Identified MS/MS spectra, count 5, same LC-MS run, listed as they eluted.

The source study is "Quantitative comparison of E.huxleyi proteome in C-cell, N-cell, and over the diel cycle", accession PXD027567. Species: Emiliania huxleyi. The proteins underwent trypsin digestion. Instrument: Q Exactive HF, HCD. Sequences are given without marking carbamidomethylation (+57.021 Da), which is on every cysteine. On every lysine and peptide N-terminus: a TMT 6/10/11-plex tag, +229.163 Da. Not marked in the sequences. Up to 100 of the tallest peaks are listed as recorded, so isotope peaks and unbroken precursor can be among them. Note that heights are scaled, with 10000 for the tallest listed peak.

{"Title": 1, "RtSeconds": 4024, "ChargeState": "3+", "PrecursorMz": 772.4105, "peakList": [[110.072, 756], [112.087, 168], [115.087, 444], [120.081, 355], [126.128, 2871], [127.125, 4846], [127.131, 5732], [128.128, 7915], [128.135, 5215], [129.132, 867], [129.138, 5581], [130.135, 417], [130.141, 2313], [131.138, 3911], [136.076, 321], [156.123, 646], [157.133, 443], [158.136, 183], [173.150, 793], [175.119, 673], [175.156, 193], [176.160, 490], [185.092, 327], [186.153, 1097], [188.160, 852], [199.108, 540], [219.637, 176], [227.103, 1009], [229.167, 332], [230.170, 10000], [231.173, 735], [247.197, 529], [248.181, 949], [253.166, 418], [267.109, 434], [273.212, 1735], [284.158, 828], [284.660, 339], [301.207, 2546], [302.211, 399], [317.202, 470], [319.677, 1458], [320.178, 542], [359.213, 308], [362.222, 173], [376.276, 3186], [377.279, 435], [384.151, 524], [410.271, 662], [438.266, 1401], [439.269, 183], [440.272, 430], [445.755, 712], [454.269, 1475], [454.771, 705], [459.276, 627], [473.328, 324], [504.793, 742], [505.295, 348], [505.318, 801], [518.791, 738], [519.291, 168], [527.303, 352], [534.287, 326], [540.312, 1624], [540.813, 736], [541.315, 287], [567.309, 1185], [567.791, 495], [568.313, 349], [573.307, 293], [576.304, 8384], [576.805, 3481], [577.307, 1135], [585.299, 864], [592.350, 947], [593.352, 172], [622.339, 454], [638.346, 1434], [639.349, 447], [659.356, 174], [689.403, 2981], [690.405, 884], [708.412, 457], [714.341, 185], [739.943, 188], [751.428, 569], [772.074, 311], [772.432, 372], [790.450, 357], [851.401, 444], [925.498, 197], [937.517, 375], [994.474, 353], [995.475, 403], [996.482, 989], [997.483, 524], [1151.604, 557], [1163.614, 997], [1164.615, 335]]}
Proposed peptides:
1) AHEAIREDPEFTPSEK selected as M+1, 99%
Fragment assignments:
cleaved tag: 230.170
b8^2: 576.304
reporter: 128.128
reporter: 127.131
reporter: 129.138
reporter: 128.135
reporter: 127.125
reporter: 131.138
b8^2 isotope: 576.805
y1: 376.276
y4: 689.403
reporter: 126.128
b1: 301.207
reporter: 130.141
a1: 273.212
b6^2: 454.269
b4^2: 319.677
b4: 638.346
b2: 438.266
b3: 567.309
b8^2 2nd isotope: 577.307
internal PE: 227.103
y8: 1163.614
y3: 592.350
y4 isotope: 690.405
reporter: 129.132
b3^2: 284.158
y2: 505.318
immonium H: 110.072
b7^2: 518.791
cleaved tag isotope: 231.173
b6-NH3^2: 445.755
b6^2 isotope: 454.771
a2: 410.271
b5: 751.428
b8: 1151.604
b4^2 isotope: 320.178
internal TP: 199.108
b8-NH3^2: 567.791
b4 isotope: 639.349
y1 isotope: 377.279
internal HE: 267.109
y2^2: 253.166
reporter: 130.135
b1 isotope: 302.211
y6: 937.517
y5: 790.450
immonium F: 120.081
b3 isotope: 568.313
b3^2 isotope: 284.660
y8 isotope: 1164.615
internal PS: 185.092
prec^3: 772.074
y8-H2O^2: 573.307
b2 isotope: 439.269
b2^2: 219.637
y3 isotope: 593.352
immonium R-NH3: 112.087
b7^2 isotope: 519.291

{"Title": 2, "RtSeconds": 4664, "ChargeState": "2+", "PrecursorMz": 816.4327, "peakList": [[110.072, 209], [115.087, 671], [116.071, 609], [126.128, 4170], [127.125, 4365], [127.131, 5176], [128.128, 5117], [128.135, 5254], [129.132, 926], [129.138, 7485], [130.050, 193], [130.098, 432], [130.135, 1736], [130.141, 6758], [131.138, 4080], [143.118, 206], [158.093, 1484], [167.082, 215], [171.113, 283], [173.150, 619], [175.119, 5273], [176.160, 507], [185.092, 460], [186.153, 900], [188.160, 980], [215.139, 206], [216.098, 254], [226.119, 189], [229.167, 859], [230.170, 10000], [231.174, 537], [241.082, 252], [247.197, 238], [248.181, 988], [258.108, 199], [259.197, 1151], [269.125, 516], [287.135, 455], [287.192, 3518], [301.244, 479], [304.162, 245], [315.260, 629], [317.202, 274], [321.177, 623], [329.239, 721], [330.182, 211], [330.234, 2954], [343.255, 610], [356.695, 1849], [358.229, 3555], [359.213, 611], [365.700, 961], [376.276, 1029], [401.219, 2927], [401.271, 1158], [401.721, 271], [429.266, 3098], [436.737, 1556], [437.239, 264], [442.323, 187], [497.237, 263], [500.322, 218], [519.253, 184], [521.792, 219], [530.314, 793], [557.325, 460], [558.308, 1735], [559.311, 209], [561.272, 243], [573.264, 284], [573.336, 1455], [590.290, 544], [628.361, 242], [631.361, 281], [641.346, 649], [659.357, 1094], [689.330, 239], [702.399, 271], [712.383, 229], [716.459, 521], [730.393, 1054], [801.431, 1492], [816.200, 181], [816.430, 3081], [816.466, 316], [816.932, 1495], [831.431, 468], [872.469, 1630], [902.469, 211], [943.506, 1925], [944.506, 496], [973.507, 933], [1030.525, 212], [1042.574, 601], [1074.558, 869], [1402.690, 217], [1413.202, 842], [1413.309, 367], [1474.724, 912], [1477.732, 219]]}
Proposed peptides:
1) GAAETAAAAVASQER, 99%
Fragment assignments:
cleaved tag: 230.170
reporter: 129.138
reporter: 130.141
y1: 175.119
reporter: 128.135
reporter: 127.131
reporter: 128.128
reporter: 127.125
reporter: 126.128
reporter: 131.138
b2: 358.229
b1: 287.192
b3: 429.266
prec^2: 816.430
a2: 330.234
b9: 943.506
reporter: 130.135
b4: 558.308
b8: 872.469
prec^2 isotope: 816.932
b7: 801.431
y1-NH3: 158.093
a3: 401.271
a1: 259.197
b5: 659.357
b6: 730.393
y10: 973.507
reporter: 129.132
y11: 1074.558
a4: 530.314
b5-H2O: 641.346
b10: 1042.574
y5: 590.290
cleaved tag isotope: 231.174
b9 isotope: 944.506
y8: 831.431
y2-NH3: 287.135
y5-NH3: 573.264
internal AV: 171.113
a5: 631.361
a6: 702.399
internal SQ: 216.098
y2: 304.162
b6-H2O: 712.383
y9: 902.469
b4 isotope: 559.311
internal AV-CO: 143.118
internal QE: 258.108
y4: 519.253

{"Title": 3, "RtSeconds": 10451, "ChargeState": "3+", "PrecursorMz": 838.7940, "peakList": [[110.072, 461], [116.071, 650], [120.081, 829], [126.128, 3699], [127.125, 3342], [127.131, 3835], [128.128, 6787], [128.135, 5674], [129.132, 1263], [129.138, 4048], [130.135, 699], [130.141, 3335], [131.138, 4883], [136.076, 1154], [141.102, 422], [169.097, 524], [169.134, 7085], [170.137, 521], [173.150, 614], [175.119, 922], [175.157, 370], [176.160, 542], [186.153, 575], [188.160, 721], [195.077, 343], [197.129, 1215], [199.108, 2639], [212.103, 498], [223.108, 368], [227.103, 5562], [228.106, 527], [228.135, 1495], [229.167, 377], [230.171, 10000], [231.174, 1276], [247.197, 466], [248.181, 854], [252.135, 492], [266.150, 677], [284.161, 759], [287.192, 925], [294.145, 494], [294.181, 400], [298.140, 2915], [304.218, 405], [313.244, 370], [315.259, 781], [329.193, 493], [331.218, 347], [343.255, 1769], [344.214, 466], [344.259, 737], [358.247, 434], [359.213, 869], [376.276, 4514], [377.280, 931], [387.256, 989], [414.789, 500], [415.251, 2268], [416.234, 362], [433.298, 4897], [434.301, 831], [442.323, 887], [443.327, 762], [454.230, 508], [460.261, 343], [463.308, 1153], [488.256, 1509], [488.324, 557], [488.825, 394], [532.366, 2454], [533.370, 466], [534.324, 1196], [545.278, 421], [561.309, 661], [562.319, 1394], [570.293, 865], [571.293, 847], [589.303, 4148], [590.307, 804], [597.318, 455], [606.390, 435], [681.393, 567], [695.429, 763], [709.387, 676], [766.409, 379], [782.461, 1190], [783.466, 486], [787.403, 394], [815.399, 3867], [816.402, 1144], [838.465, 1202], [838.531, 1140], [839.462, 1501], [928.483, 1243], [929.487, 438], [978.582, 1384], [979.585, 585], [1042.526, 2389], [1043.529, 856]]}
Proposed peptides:
1) EETPELNPVPEAPVSYVGK selected as M+1, 99%
Fragment assignments:
cleaved tag: 230.171
reporter: 128.128
reporter: 128.135
y2: 433.298
reporter: 131.138
y1: 376.276
b3: 589.303
reporter: 129.138
b5: 815.399
reporter: 127.131
reporter: 126.128
reporter: 127.125
reporter: 130.141
internal PEA: 298.140
y3: 532.366
b7: 1042.526
b2: 488.256
y7: 978.582
cleaved tag isotope: 231.174
reporter: 129.132
b6: 928.483
y5: 782.461
immonium Y: 136.076
b5 isotope: 816.402
y1 isotope: 377.280
b1: 359.213
b7 isotope: 1043.529
y2 isotope: 434.301
b3 isotope: 590.307
y4: 695.429
internal PVS: 284.161
reporter: 130.135
internal PVS-H2O: 266.150
a3: 561.309
y7 isotope: 979.585
internal PELN: 454.230
y5 isotope: 783.466
y3 isotope: 533.370
b6 isotope: 929.487
internal PVP: 294.181
a5: 787.403
a1: 331.218
a2: 460.261

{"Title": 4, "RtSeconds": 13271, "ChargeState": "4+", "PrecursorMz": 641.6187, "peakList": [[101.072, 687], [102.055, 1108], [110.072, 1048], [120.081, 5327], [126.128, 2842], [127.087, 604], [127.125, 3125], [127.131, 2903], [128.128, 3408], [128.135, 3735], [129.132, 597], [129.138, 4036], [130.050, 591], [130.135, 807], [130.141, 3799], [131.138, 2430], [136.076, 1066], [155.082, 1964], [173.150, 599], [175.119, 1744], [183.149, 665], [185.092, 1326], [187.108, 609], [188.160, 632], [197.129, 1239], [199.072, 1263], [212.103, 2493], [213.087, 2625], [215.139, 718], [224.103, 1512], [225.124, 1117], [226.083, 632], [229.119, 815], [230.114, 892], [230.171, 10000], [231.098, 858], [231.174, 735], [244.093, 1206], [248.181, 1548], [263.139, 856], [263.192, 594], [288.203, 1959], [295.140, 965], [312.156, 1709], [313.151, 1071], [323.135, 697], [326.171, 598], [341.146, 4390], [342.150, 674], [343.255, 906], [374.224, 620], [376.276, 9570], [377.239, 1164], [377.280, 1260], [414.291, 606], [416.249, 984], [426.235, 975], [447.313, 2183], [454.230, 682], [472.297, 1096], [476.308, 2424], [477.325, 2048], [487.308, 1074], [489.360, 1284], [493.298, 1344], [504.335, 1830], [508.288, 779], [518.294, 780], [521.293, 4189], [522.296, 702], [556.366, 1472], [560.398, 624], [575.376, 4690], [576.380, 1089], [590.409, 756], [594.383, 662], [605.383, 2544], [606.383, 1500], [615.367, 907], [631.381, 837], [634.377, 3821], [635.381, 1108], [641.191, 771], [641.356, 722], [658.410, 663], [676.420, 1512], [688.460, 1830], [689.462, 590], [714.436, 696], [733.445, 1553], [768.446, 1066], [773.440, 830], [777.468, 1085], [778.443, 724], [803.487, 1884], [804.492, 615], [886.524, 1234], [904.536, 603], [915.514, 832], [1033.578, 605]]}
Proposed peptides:
1) FVVLDTELSVPGGELTATQK selected as M+1, 99%
Fragment assignments:
cleaved tag: 230.171
y1: 376.276
immonium F: 120.081
b3: 575.376
internal PGGE: 341.146
reporter: 129.138
reporter: 130.141
reporter: 128.135
reporter: 128.128
reporter: 127.125
reporter: 127.131
reporter: 126.128
y3: 605.383
internal PGG: 212.103
reporter: 131.138
b2: 476.308
b5: 803.487
y2: 504.335
b4: 688.460
y4: 676.420
y3 isotope: 606.383
y1 isotope: 377.280
b6-H2O: 886.524
internal GGE: 244.093
b1: 377.239
immonium E: 102.055
b3 isotope: 576.380
y5: 777.468
y2-NH3: 487.308
reporter: 130.135
cleaved tag isotope: 231.174
immonium Q: 101.072
internal PGGEL: 454.230
internal PGGE isotope: 342.150
y4-H2O: 658.410
internal GGE-H2O: 226.083
b5 isotope: 804.492
b7: 1033.578
b6: 904.536
reporter: 129.132
b4 isotope: 689.462

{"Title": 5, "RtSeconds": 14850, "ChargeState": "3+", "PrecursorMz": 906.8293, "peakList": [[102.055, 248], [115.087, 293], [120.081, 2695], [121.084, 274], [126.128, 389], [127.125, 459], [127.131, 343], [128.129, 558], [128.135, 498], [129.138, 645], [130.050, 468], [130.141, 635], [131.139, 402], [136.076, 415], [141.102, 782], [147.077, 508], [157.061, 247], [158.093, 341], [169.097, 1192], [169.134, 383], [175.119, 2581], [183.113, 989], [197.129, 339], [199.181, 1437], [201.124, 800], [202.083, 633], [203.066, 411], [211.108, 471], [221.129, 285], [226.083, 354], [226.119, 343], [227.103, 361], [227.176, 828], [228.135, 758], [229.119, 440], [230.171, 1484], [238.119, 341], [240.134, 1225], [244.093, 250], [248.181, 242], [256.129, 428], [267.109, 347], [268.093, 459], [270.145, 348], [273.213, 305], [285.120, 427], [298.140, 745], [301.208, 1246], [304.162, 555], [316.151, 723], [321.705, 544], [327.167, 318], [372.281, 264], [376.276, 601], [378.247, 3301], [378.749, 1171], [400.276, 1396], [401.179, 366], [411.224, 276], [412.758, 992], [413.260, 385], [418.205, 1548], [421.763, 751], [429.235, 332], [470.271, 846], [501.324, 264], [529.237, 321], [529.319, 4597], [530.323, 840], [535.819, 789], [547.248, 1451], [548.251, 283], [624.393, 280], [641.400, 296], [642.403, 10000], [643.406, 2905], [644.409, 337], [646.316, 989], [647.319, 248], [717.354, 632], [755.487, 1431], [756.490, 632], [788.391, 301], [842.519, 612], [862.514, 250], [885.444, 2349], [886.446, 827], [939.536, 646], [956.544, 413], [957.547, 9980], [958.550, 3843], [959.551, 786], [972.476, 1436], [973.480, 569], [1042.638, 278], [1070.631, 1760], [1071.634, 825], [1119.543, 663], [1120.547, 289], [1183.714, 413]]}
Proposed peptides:
1) AVELLSDILLNSTFSPAAVENER selected as M+1, 99%
Fragment assignments:
b4: 642.403
b7: 957.547
b3: 529.319
b7 isotope: 958.550
b4 isotope: 643.406
immonium F: 120.081
y1: 175.119
y8: 885.444
b8: 1070.631
y3: 418.205
cleaved tag: 230.171
y4: 547.248
internal LL-CO: 199.181
y9: 972.476
b5: 755.487
b2: 400.276
b1: 301.208
internal PAA: 240.134
internal PA: 169.097
internal LS-H2O: 183.113
y5: 646.316
b3 isotope: 530.323
internal LL: 227.176
y8 isotope: 886.446
b8 isotope: 1071.634
internal LS: 201.124
b7 2nd isotope: 959.551
internal PA-CO: 141.102
internal LN: 228.135
internal LSD-H2O: 298.140
internal LSD: 316.151
y10: 1119.543
b7-H2O: 939.536
reporter: 129.138
reporter: 130.141
internal NS: 202.083
y6: 717.354
b5 isotope: 756.490
b6: 842.519
y9 isotope: 973.480
reporter: 128.129
y2: 304.162
reporter: 128.135
internal VE-H2O: 211.108
reporter: 127.125
internal VE: 229.119
internal SPA: 256.129
b9: 1183.714
internal SD: 203.066
reporter: 131.139
reporter: 126.128
y3-NH3: 401.179
internal EN-H2O: 226.083
reporter: 127.131
y1-NH3: 158.093
internal SPA-H2O: 238.119
b4 2nd isotope: 644.409
internal LLSD: 429.235
y4-H2O: 529.237
internal SPAA: 327.167
a1: 273.213
y7: 788.391
y10 isotope: 1120.547
y4 isotope: 548.251
b4-H2O: 624.393
a8: 1042.638
immonium F isotope: 121.084
a2: 372.281
a3: 501.324
internal EN: 244.093
immonium E: 102.055
y5 isotope: 647.319